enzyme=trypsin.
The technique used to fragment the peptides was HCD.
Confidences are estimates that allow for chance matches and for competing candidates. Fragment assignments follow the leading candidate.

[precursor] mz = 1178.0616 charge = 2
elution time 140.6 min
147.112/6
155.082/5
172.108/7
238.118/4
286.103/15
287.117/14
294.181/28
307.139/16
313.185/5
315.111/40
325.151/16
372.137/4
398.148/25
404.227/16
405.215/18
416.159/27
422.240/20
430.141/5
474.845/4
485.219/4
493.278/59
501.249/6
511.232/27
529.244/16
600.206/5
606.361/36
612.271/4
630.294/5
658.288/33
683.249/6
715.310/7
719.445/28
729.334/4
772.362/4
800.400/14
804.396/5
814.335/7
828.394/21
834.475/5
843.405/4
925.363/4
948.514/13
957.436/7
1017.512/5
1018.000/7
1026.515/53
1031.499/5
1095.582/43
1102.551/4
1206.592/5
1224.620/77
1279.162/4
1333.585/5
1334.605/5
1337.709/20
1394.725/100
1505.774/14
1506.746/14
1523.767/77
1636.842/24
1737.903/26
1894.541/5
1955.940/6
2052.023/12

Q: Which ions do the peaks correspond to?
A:
ion	m/z
y_1	147.112
int. PG	155.082
b_3-H2O	286.103
y_2	294.181
int. LAQ	313.185
int. PGC[Carbamidomethyl]	315.111
y_3-H2O	404.227
y_3-NH3	405.215
int. TPGC[Carbamidomethyl]	416.159
y_3	422.240
y_4	493.278
int. PGC[Carbamidomethyl]TI	529.244
b_6-H2O	600.206
y_5	606.361
int. PGC[Carbamidomethyl]TIE	658.288
y_6	719.445
b_8-H2O	814.335
y_7	834.475
y_8	948.514
y_18-H2O^2	1017.512
y_18-NH3^2	1018.000
y_18^2	1026.515
y_9	1095.582
y_10	1224.620
y_11	1337.709
y_12	1394.725
y_13-H2O	1505.774
y_13-NH3	1506.746
y_13	1523.767
y_14	1636.842
y_15	1737.903
y_18	2052.023

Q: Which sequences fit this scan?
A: DSTPGC[Carbamidomethyl]TIEGIEFNDLLAQFK (confidence 0.99)

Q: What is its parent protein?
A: thioredoxin-dependent peroxiredoxin (bcp, Q6MM40, Bdellovibrio bacteriovorus), residues 42 to 62.

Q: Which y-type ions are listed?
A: y1, y2, y3, y4, y5, y6, y7, y8, y9, y10, y11, y12, y13, y14, y15 and y18.